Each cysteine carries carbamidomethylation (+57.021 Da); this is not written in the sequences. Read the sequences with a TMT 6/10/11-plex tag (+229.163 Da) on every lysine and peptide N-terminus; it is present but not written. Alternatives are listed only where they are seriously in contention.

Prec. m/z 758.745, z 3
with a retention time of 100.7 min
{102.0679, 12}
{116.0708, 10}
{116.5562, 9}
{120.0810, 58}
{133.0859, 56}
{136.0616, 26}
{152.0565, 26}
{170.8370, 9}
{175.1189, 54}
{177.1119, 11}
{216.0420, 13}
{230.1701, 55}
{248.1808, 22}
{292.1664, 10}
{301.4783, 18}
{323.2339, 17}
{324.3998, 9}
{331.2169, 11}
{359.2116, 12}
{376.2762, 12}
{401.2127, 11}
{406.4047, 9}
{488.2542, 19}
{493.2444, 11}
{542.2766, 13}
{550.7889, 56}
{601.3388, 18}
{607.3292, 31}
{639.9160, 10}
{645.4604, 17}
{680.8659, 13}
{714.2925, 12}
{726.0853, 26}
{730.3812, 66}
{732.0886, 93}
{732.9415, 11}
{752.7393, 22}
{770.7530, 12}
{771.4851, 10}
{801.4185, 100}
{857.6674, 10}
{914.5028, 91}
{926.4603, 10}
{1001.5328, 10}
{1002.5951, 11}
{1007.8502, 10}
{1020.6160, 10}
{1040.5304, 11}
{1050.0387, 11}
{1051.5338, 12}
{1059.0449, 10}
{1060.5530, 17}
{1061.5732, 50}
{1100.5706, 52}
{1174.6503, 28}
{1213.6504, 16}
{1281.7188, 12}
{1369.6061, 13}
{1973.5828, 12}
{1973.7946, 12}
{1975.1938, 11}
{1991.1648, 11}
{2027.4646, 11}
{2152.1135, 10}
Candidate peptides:
  EELEALFLPY[+79.9663]DLKR: almost certain
PTMs: phosphorylation on Y10 | Chemical formula: C97[13C]8H167N20[15N]2O31P | Explained intensity: 58% | Bonds covered: 10 of 13 | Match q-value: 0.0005 | Protein match: RNA cytidine acetyltransferase (NAT10, Q9H0A0) | Protein positions: 811-824 | Protein's organism: Homo sapiens | Order taken from the database: P9-D11, L12-K13
Ion assignments: 801.4185 b5+ | 914.5028 b6+ | 730.3812 b4+ | 120.0810 immonium F | 550.7889 y6++ | 230.1701 whole tag | 175.1189 y1+ | 1100.5706 y6+ | 1061.5732 b7+ | 607.3292 y7++ | 1174.6503 b8+ | 726.0853 precursor-H3PO4+++ | 752.7393 precursor-H2O+++ | 488.2542 b2+ | 601.3388 b3+ | 645.4604 y3+ | 323.2339 y3++ | 1213.6504 y7+ | 216.0420 immonium Y(ph) | 542.2766 y6-NH3++ | 680.8659 y8++ | 359.2116 b1+ | 331.2169 a1+ | 926.4603 int(PY[+79.9663]DLK)

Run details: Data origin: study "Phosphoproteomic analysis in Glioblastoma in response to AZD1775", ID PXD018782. In terms of species, the sample is from Homo sapiens. Recorded for this sample: strain: patient-derived xenograft line GBM84; material: glioblastoma xenograft tumour tissue; health: glioblastoma; method: TMT10plex labelling. The digesting enzyme was trypsin. Fragmentation method: HCD.